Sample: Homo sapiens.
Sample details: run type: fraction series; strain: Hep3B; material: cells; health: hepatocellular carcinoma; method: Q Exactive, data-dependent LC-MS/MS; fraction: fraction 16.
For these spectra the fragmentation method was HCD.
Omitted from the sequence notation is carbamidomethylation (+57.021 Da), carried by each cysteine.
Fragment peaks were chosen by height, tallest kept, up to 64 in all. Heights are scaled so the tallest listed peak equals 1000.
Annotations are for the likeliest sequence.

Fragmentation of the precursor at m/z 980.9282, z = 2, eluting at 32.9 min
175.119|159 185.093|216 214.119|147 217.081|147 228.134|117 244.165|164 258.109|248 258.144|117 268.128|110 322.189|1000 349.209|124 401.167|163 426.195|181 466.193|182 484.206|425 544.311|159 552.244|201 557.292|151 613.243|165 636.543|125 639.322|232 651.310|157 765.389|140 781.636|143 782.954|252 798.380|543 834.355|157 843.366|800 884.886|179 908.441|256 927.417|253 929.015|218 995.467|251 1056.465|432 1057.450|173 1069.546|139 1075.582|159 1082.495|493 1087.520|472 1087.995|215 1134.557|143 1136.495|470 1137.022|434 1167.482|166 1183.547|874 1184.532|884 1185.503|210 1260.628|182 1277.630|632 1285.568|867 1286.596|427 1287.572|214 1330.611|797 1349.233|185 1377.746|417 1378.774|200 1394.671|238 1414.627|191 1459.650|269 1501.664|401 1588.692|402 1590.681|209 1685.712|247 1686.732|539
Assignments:
  175.12 y1 +R
  322.19 y2 +F
  552.24 y4 +DD
  651.31 y5 +V
  798.38 y6 +F
  927.42 y7 +E
  1056.47 y8 +E
  1184.53 y9 +Q
  1285.57 y10 +T
  1414.63 y11 +E
  1501.66 y12 +S
  1588.69 y13 +S
  1685.71 y14 +P
  843.37 y14^2
  1167.48 y9-NH3
  834.36 y14-H2O^2
  884.89 y15-H2O^2
  258.11 b3-H2O
  401.17 PSSE internal
Top candidate: SSTPSSETQEEFVDDFR - near certain, 99%
Calculated mass: 1959.8334 Da | Precursor mass error: +4.3 ppm | Intensity explained: 38% | Bonds covered: 13 of 16 | Protein's organism: Homo sapiens | Measured neutral mass: 1959.842 Da | Order taken from the database: S1-T3